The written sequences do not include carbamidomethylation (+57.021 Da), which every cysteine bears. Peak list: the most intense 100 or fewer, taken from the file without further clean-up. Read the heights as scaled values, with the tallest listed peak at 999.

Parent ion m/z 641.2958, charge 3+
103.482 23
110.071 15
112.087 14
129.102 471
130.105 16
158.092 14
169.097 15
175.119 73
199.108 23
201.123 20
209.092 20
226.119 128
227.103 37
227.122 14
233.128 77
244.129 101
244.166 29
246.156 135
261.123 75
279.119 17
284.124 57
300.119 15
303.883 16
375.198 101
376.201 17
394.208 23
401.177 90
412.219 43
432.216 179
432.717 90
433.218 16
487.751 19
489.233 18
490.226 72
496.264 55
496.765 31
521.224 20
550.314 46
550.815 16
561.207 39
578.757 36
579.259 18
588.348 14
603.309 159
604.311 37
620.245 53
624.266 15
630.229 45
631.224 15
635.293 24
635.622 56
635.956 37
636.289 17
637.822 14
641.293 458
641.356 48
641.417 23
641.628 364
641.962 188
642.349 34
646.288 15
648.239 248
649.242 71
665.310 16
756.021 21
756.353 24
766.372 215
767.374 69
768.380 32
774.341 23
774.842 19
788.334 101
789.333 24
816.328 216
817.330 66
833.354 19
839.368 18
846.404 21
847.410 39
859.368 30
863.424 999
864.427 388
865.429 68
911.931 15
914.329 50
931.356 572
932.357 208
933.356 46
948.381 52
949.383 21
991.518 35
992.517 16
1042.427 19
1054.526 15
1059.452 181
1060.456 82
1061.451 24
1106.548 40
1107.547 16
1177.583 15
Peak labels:
y1 +R: 175.12
y2 +A: 246.16
y3 +E: 375.20
y4 +D: 490.23
y5 +I: 603.31
y6 +Y: 766.37
y7 +P: 863.42
y7++: 432.22
y8 +K: 991.52
y8++: 496.26
y9 +D: 1106.55
y10 +A: 1177.58
y11++ +P: 637.82
b3 +RED: 401.18
b4 +C: 561.21
b5 +S: 648.24
b7 +PA: 816.33
b8 +D: 931.36
b9 +K: 1059.45
b10++ +P: 578.76
b13++ +YID: 774.34
y1-NH3: 158.09
y7-NH3: 846.40
y8-NH3++: 487.75
b5-H2O: 630.23
b8-NH3: 914.33
b9-NH3: 1042.43
b9-H2O++: 521.22
a5: 620.25
a7: 788.33
precursor-H2O+++: 635.29
precursor-NH3+++: 635.62
precursor+++: 641.29
PA internal: 169.10
PY-CO internal: 233.13
DK internal: 244.13
PY internal: 261.12
PAD internal: 284.12
PADK internal: 412.22
PYID internal: 489.23
Imm-R-NH3: 112.09
y3 isotope: 376.20
y7++ isotope: 432.72
y7++ 2nd isotope: 433.22
y8++ isotope: 496.77
b10++ isotope: 579.26
y5 isotope: 604.31
precursor-NH3+++ isotope: 635.96
precursor-NH3+++ 2nd isotope: 636.29
precursor+++ isotope: 641.63
precursor+++ 2nd isotope: 641.96
b5 isotope: 649.24
y6 isotope: 767.37
y6 2nd isotope: 768.38
b13++ isotope: 774.84
a7 isotope: 789.33
b7 isotope: 817.33
y7 isotope: 864.43
y7 2nd isotope: 865.43
b8 isotope: 932.36
b8 2nd isotope: 933.36
y8 isotope: 992.52
b9 isotope: 1060.46
b9 2nd isotope: 1061.45
y9 isotope: 1107.55
Best candidate: REDCSPADKPYIDEAR
Conf.: 99%
Elemental formula: C79H124N24O30S; Monoisotopic mass: 1920.8636 Da; Mass error: +1.0 ppm; Cleavages seen: 13 of 15; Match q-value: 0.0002; Organism: Homo sapiens; Residues the ladder does not order: R1-D3

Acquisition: The sample was obtained from Homo sapiens. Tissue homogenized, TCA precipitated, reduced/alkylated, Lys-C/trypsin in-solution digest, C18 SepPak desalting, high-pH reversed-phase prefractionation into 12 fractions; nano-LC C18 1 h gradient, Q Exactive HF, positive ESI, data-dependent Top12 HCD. Recorded for this sample: material: right atrium biopsy; clinical group: mitral valve regurgitation; fraction: 7. Peptides were produced with trypsin as the protease. Which fragmentation method? HCD.